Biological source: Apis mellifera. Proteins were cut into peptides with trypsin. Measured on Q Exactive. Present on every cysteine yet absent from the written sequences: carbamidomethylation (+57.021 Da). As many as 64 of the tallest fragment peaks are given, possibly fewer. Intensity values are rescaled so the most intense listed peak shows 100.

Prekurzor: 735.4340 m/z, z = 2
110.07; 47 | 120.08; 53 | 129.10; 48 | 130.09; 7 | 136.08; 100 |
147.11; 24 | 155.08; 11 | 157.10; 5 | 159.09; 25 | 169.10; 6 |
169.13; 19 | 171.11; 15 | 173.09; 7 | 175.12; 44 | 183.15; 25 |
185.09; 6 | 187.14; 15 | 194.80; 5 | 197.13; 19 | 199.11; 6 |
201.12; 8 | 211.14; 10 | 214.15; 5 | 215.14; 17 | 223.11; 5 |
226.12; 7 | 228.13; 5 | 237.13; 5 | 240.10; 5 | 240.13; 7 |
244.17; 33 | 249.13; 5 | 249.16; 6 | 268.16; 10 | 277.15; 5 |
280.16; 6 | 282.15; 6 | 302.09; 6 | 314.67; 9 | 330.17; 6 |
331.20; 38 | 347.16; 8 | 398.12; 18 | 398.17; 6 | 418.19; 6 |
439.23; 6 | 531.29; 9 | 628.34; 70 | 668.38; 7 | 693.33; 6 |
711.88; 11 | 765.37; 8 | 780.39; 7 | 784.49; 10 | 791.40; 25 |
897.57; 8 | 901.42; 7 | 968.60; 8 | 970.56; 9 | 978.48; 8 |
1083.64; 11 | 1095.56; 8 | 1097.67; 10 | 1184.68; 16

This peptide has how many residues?
14 amino acid residues.

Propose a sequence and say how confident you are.
ATLTDALVQILSPK (prob. 0.99)

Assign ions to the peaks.
129.10,y1-H2O
331.20,y3
244.17,y2
147.11,y1
1184.68,y11
1083.64,y10
155.08,b2-H2O
784.49,y7
268.16,b3-H2O
897.57,y8
968.60,y9
130.09,y1-NH3
173.09,b2